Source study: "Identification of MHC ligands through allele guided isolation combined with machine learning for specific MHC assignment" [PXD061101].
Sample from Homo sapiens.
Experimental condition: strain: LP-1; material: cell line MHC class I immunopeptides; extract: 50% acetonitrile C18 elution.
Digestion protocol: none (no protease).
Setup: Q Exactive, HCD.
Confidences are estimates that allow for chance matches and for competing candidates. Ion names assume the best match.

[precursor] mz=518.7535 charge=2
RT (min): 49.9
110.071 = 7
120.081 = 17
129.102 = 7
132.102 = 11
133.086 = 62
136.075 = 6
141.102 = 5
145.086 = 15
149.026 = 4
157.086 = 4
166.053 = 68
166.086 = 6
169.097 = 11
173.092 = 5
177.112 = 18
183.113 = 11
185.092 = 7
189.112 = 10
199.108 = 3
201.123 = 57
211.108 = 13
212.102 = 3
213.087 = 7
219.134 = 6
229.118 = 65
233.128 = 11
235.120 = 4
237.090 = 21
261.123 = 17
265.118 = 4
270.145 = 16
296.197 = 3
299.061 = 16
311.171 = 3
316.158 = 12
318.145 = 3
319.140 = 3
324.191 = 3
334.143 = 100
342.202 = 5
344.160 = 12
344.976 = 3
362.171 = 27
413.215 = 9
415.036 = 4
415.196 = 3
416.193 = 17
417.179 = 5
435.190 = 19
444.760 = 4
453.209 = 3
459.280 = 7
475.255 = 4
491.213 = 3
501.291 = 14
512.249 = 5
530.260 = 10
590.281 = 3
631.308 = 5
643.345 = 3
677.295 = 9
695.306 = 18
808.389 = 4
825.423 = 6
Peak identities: 166.053 y1+, 237.090 y2+, 334.143 y3+, 435.190 y4+, 695.306 y6+, 808.389 y7+, 229.118 b2+, 342.202 b3+, 173.092 y2-CH4SO+, 270.145 y3-CH4SO+, 417.179 y4-H2O+, 631.308 y6-CH4SO+, 677.295 y6-H2O+, 211.108 b2-H2O+, 324.191 b3-H2O+, 201.123 a2+, 141.102 internal PA-CO, 169.097 internal PA, 199.108 internal TP, 233.128 internal PY-CO, 261.123 internal PY, 265.118 internal YT, 344.160 internal PYT-H2O, 362.171 internal PYT, 475.255 internal IPYT, 530.260 internal PYTPA, 136.075 imm Y
Top hit: EVIPYTPAM(ox) (prob. 0.99)
Calculated monoisotopic mass: 1035.4947 Da | Bond coverage: 6 of 8 | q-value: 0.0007 | Protein match: Heme oxygenase 1 (HMOX1, P09601) | Location: 103-111 | Taxon: Homo sapiens | Precursor neutral mass: 1035.492 Da